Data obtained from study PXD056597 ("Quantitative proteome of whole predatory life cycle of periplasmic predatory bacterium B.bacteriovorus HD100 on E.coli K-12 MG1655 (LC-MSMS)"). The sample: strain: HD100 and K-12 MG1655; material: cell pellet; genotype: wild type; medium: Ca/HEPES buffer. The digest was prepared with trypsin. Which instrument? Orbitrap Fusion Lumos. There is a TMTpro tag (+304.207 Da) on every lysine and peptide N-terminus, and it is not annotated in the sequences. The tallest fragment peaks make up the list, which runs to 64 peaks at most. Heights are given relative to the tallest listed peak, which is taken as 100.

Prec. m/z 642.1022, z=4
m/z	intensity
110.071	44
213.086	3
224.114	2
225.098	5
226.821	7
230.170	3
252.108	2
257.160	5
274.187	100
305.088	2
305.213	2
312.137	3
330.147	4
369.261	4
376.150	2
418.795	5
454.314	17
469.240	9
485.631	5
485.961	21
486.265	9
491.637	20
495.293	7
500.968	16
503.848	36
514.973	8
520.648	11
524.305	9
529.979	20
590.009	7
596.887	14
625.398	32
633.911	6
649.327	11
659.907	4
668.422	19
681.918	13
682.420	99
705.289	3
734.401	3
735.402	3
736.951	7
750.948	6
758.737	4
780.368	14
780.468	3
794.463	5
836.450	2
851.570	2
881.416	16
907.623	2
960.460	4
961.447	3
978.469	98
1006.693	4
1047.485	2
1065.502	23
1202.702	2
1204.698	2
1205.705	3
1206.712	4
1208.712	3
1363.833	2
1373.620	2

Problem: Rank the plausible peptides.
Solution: KVAVWGNHSPTMYPDVR
How sure: 0.99
Lower-ranked matches: nothing close

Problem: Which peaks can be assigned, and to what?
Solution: 274.19 [y2] | 486.27 [y4] | 649.33 [y5] | 780.37 [y6] | 881.42 [y7] | 978.47 [y8] | 1065.50 [y9] | 1373.62 [y12] | 369.26 [b1²⁺] | 418.80 [b2²⁺] | 907.62 [b3] | 454.31 [b3²⁺] | 1006.69 [b4] | 503.85 [b4²⁺] | 596.89 [b5²⁺] | 625.40 [b6²⁺] | 1363.83 [b7] | 682.42 [b7²⁺] | 750.95 [b8²⁺] | 500.97 [b8³⁺] | 794.46 [b9²⁺] | 529.98 [b9³⁺] | 257.16 [y2-NH3] | 469.24 [y4-NH3] | 960.46 [y8-H2O] | 961.45 [y8-NH3] | 1047.49 [y9-H2O] | 213.09 [PD internal] | 224.11 [NH-CO internal] | 225.10 [HS internal] | 252.11 [NH internal] | 312.14 [PTM-H2O internal] | 330.15 [PTM internal] | 376.15 [YPD internal] | 705.29 [PTMYPD internal] | 110.07 [Imm-H] | 305.21 [intact tag]

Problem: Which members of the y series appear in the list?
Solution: y2, y4, y5, y6, y7, y8, y9 and y12.

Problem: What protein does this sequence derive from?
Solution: Malate dehydrogenase (mdh, P61973), residues 185 to 201.

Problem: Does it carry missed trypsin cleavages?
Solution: Total missed: 1 (after K1).